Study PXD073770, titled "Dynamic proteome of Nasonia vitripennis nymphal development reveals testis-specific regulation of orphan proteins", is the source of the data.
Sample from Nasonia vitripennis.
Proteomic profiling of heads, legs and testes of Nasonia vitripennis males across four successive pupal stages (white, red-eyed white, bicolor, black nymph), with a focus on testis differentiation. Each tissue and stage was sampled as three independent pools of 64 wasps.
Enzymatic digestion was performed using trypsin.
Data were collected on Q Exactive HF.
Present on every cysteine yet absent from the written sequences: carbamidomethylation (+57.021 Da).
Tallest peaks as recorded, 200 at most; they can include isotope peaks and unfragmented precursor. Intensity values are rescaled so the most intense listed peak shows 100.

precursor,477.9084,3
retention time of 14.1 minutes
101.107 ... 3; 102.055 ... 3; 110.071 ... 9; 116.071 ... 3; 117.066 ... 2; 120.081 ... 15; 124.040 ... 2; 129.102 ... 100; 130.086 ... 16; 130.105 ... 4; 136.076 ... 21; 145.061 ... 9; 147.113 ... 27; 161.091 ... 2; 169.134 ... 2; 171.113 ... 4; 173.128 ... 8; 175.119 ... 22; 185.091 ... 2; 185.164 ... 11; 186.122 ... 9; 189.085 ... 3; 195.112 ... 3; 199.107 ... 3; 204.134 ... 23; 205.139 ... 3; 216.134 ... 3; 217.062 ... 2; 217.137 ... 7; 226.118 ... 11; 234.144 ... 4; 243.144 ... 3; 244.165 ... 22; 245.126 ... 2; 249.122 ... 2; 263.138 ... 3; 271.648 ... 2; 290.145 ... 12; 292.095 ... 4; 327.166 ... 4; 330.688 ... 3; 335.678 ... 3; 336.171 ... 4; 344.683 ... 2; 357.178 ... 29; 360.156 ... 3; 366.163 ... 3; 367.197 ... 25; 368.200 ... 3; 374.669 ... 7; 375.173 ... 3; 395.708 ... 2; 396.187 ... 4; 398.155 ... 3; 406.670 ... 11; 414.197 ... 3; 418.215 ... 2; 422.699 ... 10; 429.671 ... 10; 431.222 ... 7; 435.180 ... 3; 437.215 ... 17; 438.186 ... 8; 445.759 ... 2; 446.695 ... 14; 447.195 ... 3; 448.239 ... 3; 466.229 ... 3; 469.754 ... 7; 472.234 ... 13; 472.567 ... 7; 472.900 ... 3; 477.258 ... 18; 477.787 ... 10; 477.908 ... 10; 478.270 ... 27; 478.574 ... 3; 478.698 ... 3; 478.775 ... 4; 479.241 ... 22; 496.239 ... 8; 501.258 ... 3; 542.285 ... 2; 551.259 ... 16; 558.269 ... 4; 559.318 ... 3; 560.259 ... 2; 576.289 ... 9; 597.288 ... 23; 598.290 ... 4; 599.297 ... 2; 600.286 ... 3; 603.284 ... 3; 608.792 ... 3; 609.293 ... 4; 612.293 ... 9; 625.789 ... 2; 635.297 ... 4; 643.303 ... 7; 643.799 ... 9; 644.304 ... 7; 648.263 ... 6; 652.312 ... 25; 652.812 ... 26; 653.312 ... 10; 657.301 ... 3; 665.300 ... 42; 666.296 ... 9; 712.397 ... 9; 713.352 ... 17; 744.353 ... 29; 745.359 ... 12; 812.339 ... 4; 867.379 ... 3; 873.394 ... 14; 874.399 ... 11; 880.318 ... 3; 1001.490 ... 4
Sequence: KSTNKEFTEYGK [0.99]
Modifications: none
Chemical formula: C63H98N16O22
Theoretical neutral mass: 1430.7042 Da
Bonds covered: 11 of 11
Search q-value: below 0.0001
Species: Nasonia vitripennis
Labelled peaks:
m/z 101.107: a1
m/z 102.055: imm. E
m/z 120.081: imm. F
m/z 129.102: y1-H2O
m/z 130.086: y1-NH3
m/z 130.105: y1-H2O 13C
m/z 136.076: imm. Y
m/z 147.113: y1
m/z 186.122: y2-H2O
m/z 199.107: b2-NH3
m/z 204.134: y2
m/z 205.139: y2 13C
m/z 216.134: b2
m/z 271.648: b5-NH3++
m/z 290.145: y5-H2O++
m/z 335.678: b6-H2O++
m/z 336.171: b6-NH3++
m/z 344.683: b6++
m/z 367.197: y3
m/z 368.200: y3 13C
m/z 414.197: b4-NH3
m/z 418.215: b7++
m/z 431.222: b4
m/z 472.234: parent-NH3+++
m/z 472.567: parent-NH3+++ 13C
m/z 472.900: parent-NH3+++ 13C2
m/z 477.908: parent+++
m/z 496.239: y4
m/z 542.285: b5-NH3
m/z 558.269: y9++
m/z 559.318: b5
m/z 597.288: y5
m/z 598.290: y5 13C
m/z 599.297: y5 13C2
m/z 600.286: y10-NH3++
m/z 608.792: y10++
m/z 609.293: y10++ 13C
m/z 643.303: b11++
m/z 643.799: y11-NH3++
m/z 644.304: y11-NH3++ 13C
m/z 652.312: y11++
m/z 652.812: y11++ 13C
m/z 653.312: y11++ 13C2
m/z 744.353: y6
m/z 745.359: y6 13C
m/z 873.394: y7
m/z 874.399: y7 13C
m/z 1001.490: y8
Further peaks fit a co-eluting peptide: SGM[Oxidation]NNFDR (2+), giving b2 145.061, y1 175.119, b3 292.095, y3 437.215, y4 551.259, y5 665.300